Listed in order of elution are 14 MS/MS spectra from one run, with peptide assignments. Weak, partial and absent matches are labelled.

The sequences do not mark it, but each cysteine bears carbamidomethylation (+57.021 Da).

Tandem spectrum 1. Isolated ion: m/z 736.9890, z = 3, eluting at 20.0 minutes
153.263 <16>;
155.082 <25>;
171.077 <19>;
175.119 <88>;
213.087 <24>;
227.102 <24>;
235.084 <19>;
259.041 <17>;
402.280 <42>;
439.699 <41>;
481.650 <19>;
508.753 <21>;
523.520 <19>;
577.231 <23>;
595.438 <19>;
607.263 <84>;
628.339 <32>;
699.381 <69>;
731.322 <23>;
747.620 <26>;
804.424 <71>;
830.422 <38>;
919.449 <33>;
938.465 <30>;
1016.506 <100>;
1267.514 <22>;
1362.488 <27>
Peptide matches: {"RGTIEAAMPECDRDSGQCR": "90%"}
PTMs: only the fixed ones | Mass error: -0.8 ppm | Precursor neutral mass: 2207.945 Da
Peak identities: {"175.12": "y1", "227.10": "internal PE", "439.70": "y7^2+", "577.23": "y9^2+", "607.26": "y5", "628.34": "b6", "699.38": "b7", "731.32": "precursor-NH3^3+", "830.42": "b8"}

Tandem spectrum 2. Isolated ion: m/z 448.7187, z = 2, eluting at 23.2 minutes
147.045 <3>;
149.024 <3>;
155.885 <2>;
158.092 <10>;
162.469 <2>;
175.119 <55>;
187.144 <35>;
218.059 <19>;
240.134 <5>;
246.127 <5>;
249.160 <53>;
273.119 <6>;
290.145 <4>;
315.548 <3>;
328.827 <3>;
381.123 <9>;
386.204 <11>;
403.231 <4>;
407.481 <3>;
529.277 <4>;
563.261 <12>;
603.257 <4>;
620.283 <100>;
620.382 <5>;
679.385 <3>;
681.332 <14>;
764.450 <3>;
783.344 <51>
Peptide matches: {"LYGCLDR": "99%"}
PTMs: only the fixed ones | Mass error: +0.7 ppm | Precursor neutral mass: 895.423 Da
Peak identities: {"158.09": "y1-NH3", "175.12": "y1", "218.06": "internal GC", "249.16": "a2", "273.12": "y2-NH3", "290.15": "y2", "381.12": "internal YGC", "386.20": "y3-NH3", "403.23": "y3", "563.26": "y4", "603.26": "y5-NH3", "620.28": "y5", "783.34": "y6"}

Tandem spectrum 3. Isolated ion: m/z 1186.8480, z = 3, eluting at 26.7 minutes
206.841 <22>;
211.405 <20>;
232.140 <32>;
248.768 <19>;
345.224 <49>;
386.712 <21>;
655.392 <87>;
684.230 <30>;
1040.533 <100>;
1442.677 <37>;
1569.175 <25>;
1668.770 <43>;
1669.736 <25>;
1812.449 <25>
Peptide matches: {"GALPCECHPTGATGPHCSPEGGQCPCQPNVIGR": "60%"}
Precursor neutral mass: 3557.522 Da
Peak identities: {"232.14": "y2", "345.22": "y3", "655.39": "y6", "684.23": "internal PCECH", "1040.53": "y9", "1442.68": "y13", "1668.77": "y15"}

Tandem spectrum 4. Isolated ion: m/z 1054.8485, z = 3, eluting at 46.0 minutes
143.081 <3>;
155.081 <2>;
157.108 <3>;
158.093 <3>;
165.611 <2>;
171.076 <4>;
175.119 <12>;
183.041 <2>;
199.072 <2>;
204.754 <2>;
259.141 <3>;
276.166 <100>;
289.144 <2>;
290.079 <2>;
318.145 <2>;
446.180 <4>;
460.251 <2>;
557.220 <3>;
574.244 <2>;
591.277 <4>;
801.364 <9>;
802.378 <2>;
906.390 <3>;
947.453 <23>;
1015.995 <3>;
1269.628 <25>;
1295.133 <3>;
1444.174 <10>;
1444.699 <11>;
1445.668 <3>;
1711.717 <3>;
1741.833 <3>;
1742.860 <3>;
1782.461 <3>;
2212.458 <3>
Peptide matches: {"RCEQVQPGYFRPFLDHLIWEAEDTR": "90%"}
PTMs: only the fixed ones | Mass error: +3.0 ppm | Precursor neutral mass: 3161.524 Da
Peak identities: {"155.08": "internal PG", "157.11": "y1-H2O", "158.09": "y1-NH3", "175.12": "y1", "259.14": "y2-NH3", "276.17": "y2", "289.14": "a2", "290.08": "internal CE", "318.15": "internal PGY", "446.18": "b3", "557.22": "b4-NH3", "574.24": "b4", "591.28": "y5", "801.36": "b6", "906.39": "y7", "947.45": "b15^2+", "1016.00": "b16^2+", "1269.63": "y10", "1295.13": "y21^2+", "1444.17": "b23^2+", "1741.83": "y14"}

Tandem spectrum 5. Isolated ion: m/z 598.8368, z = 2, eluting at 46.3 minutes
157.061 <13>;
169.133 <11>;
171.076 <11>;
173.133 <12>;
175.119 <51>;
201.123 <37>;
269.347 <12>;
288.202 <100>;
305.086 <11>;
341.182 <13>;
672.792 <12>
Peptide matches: {"LSDPPKAEAIR": "90%"}
PTMs: none | Mass error: +2.5 ppm | Precursor neutral mass: 1195.659 Da
Peak identities: {"175.12": "y1", "201.12": "b2", "288.20": "y2"}

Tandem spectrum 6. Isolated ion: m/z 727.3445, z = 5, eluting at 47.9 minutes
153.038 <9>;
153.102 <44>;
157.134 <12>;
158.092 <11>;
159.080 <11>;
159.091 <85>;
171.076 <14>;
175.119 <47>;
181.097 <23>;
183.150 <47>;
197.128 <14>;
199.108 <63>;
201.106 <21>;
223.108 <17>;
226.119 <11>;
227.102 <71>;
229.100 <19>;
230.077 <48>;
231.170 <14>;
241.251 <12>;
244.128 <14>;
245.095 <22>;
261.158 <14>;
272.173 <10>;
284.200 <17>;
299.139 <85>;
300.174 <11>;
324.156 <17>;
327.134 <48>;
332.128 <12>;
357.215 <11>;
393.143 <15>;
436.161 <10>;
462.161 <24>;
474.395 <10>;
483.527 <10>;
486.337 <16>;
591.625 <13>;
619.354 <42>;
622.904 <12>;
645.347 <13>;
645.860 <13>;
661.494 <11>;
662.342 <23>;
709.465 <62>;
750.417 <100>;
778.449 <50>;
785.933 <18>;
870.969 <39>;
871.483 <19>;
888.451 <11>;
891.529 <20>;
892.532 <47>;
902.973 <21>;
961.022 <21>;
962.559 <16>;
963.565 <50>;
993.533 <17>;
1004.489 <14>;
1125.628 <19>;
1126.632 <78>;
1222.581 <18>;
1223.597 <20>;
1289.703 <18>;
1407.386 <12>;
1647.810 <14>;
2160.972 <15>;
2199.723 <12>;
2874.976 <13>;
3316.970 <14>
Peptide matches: {"NDYSYWLSTPEPMPM[+15.9949]SM[+15.9949]APITGENIRPFISR": "45%", "NDYSYWLSTPEPM[+15.9949]PMSM[+15.9949]APITGENIRPFISR": "40%"}
These differ only in where the modification sits.
Precursor neutral mass: 3631.686 Da
Peak identities (best match): {"158.09": "y1-NH3", "159.09": "immonium W", "175.12": "y1", "230.08": "b2", "324.16": "internal PEP", "332.13": "internal PM[+15.9949]S", "393.14": "b3", "462.16": "b4-H2O", "619.35": "y5", "645.35": "y11^2+", "750.42": "y13^2+", "785.93": "y14^2+", "870.97": "y16-CH4SO^2+", "902.97": "y16^2+", "1289.70": "y11"}
Further peaks fit a co-eluting peptide: YYYALYELVVR, charge 2, m/z 726.38; its peaks: b2 327.13, y4 486.34, y6 778.45, y7 891.53, y9 1125.63

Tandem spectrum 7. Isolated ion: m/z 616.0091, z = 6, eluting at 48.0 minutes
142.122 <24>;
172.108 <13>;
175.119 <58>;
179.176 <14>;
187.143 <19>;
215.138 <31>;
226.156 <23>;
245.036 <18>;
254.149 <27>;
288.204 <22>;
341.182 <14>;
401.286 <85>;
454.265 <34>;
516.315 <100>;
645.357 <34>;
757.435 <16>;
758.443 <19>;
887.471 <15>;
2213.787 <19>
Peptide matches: {"LTGIPKDLPETLNELHLDHNKIQAIELEDLLR": "90%"}
PTMs: none | Mass error: +3.2 ppm | Precursor neutral mass: 3690.011 Da
Peak identities: {"175.12": "y1", "187.14": "a2", "215.14": "b2", "226.16": "internal PK", "254.15": "b3-H2O", "288.20": "y2", "341.18": "internal PKD", "401.29": "y3", "454.27": "internal IPKD", "516.32": "y4", "645.36": "y5", "758.44": "y6"}

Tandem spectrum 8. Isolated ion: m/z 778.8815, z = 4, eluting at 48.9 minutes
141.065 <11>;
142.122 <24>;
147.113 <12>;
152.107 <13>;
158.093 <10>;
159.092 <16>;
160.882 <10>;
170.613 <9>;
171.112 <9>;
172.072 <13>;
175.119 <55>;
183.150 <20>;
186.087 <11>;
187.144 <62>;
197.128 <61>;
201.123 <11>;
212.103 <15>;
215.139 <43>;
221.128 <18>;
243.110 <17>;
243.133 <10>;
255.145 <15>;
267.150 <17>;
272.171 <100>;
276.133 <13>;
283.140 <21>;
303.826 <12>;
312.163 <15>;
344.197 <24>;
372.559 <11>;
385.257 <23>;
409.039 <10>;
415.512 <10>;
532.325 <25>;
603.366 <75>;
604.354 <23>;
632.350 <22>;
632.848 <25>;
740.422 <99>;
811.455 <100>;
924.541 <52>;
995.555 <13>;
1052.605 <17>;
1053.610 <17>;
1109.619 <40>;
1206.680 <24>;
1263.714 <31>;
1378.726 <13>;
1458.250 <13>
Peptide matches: {"LTFFQGDHNDGLGNAFDGPGGALAHAFLPR": "90%"}
PTMs: none | Mass error: +0.6 ppm | Precursor neutral mass: 3111.497 Da
Peak identities: {"158.09": "y1-NH3", "171.11": "internal GL", "172.07": "internal GN", "175.12": "y1", "186.09": "internal QG", "187.14": "a2", "197.13": "b2-H2O", "212.10": "internal GPG", "215.14": "b2", "243.11": "internal GNA", "255.15": "y2-NH3", "272.17": "y2", "276.13": "internal FQ", "283.14": "internal PGGA", "344.20": "b3-H2O", "385.26": "y3", "532.33": "y4", "603.37": "y5", "632.35": "y13^2+", "632.85": "y13^2+ isotope", "740.42": "y6", "811.46": "y7", "924.54": "y8", "1052.61": "y10", "1053.61": "y10 isotope", "1109.62": "y11", "1206.68": "y12", "1263.71": "y13", "1378.73": "y14"}

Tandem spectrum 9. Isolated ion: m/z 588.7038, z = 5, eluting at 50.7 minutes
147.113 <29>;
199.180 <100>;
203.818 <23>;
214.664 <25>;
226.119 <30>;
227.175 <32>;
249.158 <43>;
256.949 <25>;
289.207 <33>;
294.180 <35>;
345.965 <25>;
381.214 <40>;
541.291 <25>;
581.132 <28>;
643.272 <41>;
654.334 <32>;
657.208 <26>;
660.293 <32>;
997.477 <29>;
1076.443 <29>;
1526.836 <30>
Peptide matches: {"DSNKNTLIIYLDKVSHTVEDCLSFK": "90%"}
PTMs: only the fixed ones | Mass error: +2.7 ppm | Precursor neutral mass: 2938.483 Da
Peak identities: {"147.11": "y1", "294.18": "y2", "381.21": "y3", "643.27": "b6-NH3", "654.33": "y5", "660.29": "b6", "997.48": "y8"}

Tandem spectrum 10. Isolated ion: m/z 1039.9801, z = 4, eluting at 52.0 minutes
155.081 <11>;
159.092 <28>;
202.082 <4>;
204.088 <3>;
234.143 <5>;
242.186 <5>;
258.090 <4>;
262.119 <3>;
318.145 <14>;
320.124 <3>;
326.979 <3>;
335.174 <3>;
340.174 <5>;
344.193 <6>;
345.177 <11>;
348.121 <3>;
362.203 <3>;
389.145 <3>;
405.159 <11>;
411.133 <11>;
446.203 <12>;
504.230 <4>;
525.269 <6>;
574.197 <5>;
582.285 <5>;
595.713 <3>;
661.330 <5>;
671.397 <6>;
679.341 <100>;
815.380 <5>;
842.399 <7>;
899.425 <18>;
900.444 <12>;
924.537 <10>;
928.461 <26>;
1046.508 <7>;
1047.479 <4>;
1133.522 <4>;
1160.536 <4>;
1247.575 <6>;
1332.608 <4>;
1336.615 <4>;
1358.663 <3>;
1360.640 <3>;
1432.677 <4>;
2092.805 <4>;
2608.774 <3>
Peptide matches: {"IKSCYYLPCFVTSKNECLWTDMLSNFGYPGYQSK": "90%"}
PTMs: only the fixed ones | Mass error: +0.8 ppm | Precursor neutral mass: 4155.891 Da
Peak identities: {"155.08": "internal PG", "159.09": "immonium W", "202.08": "internal SN", "234.14": "y2", "242.19": "b2", "258.09": "internal PC", "262.12": "internal NF", "318.15": "b5-NH3^2+", "340.17": "y6^2+", "344.19": "y3-H2O", "345.18": "y3-NH3", "348.12": "internal TDM", "362.20": "y3", "405.16": "internal PCF", "411.13": "internal SCY", "446.20": "internal MLSN", "504.23": "internal PCFV", "525.27": "y4", "574.20": "internal SCYY", "582.29": "y5", "661.33": "y6-H2O", "679.34": "y6", "815.38": "b6", "842.40": "y7", "899.43": "y8", "928.46": "b7", "1046.51": "y9", "1160.54": "y10", "1247.58": "y11", "1332.61": "b10", "1360.64": "y12"}

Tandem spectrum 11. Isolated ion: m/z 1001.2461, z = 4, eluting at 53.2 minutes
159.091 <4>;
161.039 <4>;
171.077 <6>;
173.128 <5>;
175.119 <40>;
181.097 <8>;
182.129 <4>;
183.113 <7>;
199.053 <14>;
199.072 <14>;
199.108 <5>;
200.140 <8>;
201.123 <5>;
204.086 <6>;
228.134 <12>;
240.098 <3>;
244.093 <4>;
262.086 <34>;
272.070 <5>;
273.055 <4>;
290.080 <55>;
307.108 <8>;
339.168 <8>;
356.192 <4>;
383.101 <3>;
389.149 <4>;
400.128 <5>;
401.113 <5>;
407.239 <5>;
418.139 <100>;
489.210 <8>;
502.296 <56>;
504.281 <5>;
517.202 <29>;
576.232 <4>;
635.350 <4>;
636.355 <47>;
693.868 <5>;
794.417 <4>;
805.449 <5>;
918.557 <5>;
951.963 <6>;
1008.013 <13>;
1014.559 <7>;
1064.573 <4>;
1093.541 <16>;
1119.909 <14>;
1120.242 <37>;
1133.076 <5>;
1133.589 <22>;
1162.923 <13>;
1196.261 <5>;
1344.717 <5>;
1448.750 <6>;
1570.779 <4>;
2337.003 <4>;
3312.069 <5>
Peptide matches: {"CEQVQPGYFRPFLDHLIWEAEDTRGQVLDVVER": "90%"}
PTMs: only the fixed ones | Mass error: +0.6 ppm | Precursor neutral mass: 4000.955 Da
Peak identities: {"159.09": "immonium W", "175.12": "y1", "200.14": "internal QV-CO", "228.13": "internal QV", "262.09": "a2", "272.07": "b2-H2O", "290.08": "b2", "356.19": "internal QVQ", "400.13": "b3-H2O", "401.11": "b3-NH3", "418.14": "b3", "489.21": "a4", "502.30": "y4", "517.20": "b4", "636.36": "y11^2+", "693.87": "y12^2+", "1008.01": "y17^2+", "1014.56": "y9", "1119.91": "y28^3+", "1120.24": "y28^3+ isotope", "1133.08": "y19^2+"}

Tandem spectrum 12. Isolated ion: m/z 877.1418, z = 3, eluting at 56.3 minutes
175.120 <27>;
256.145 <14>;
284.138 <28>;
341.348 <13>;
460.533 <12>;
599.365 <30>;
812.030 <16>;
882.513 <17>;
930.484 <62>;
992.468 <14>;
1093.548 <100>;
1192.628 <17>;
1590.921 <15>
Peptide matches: {"VRVPFPWVGTGQLVYGGFLYFAR": "90%"}
PTMs: none | Mass error: +1.2 ppm | Precursor neutral mass: 2628.404 Da
Peak identities: {"175.12": "y1", "256.15": "internal PW-CO", "284.14": "internal PW", "599.37": "b5", "882.51": "b7", "930.48": "y8", "1093.55": "y9", "1192.63": "y10"}

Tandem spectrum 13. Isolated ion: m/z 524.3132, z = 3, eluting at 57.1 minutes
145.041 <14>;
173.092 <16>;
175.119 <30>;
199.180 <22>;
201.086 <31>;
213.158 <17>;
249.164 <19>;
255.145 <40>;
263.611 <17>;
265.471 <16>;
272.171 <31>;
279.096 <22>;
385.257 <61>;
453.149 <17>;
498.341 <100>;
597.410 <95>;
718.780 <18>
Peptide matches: {"AEGVLLDYLVLLPR": "90%"}
PTMs: none | Mass error: +3.0 ppm | Precursor neutral mass: 1569.918 Da
Peak identities: {"173.09": "a2", "175.12": "y1", "201.09": "b2", "213.16": "internal VL", "255.15": "y2-NH3", "272.17": "y2", "279.10": "internal DY", "385.26": "y3", "498.34": "y4", "597.41": "y5"}

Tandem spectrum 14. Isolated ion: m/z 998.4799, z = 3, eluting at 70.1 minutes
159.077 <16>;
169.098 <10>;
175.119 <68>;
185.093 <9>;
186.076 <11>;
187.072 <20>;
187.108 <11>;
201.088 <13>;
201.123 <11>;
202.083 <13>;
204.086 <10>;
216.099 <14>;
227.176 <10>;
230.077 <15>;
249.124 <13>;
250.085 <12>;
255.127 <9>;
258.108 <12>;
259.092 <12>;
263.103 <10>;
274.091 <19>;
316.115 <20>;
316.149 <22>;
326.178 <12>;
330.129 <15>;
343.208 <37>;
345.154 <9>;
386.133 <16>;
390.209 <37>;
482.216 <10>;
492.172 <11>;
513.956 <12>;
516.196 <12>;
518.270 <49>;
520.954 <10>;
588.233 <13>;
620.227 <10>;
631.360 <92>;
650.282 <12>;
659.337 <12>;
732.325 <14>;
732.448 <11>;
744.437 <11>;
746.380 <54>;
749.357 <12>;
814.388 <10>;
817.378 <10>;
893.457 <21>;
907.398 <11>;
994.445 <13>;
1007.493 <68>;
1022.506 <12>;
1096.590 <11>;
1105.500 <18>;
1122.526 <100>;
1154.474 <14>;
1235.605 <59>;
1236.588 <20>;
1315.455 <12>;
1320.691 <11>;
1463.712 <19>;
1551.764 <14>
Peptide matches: {"VSNSDFVTMTTFLSDLIDNFDIQSQR": "99%"}
PTMs: none | Mass error: +1.8 ppm | Precursor neutral mass: 2992.418 Da
Peak identities: {"169.10": "b2-H2O", "175.12": "y1", "187.11": "b2", "201.12": "internal VT", "202.08": "internal SN", "216.10": "internal QS", "227.18": "internal LI", "230.08": "internal DN", "249.12": "internal TF", "263.10": "internal DF", "316.15": "internal LSD", "390.21": "y3", "492.17": "internal DNFD", "518.27": "y4", "631.36": "y5", "650.28": "b6", "732.33": "b7-NH3", "746.38": "y6", "749.36": "b7", "893.46": "y7", "1007.49": "y8", "1105.50": "y9-NH3", "1122.53": "y9", "1235.61": "y10", "1463.71": "y12"}
Further peaks fit a co-eluting peptide: DAEEAISQTIDTIVDM[+15.9949]IKNNVEQVCCSFECQPAR, charge 4, m/z 997.45; its peaks: b2 187.07, b3 316.12, y3 343.21, b5 516.20, y8 994.45, y9 1154.47

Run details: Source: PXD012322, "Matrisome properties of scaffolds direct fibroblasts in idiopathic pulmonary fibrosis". The biological source of the sample is Homo sapiens. The study compares decellularized lung scaffolds from healthy donors and idiopathic pulmonary fibrosis (IPF) patients for biomechanics and matrisome composition. Healthy primary lung fibroblasts were repopulated onto both scaffold types in heavy SILAC medium and followed for up to 9 days, so newly made (heavy) proteins could be told apart from preexisting scaffold (light) proteins. Lyophilized scaffold slices homogenized in 8 M urea, reduced, alkylated, trypsin digested, desalted on C18 or SOLA-SPE; 1 µg peptides on 25 cm EASY-spray column, EASY-nLC 1000, 60 min gradient, Q Exactive Plus top-15 DDA. Sample conditions: clinical group: healthy. Proteolytic enzyme: trypsin. Method used for fragmentation: HCD.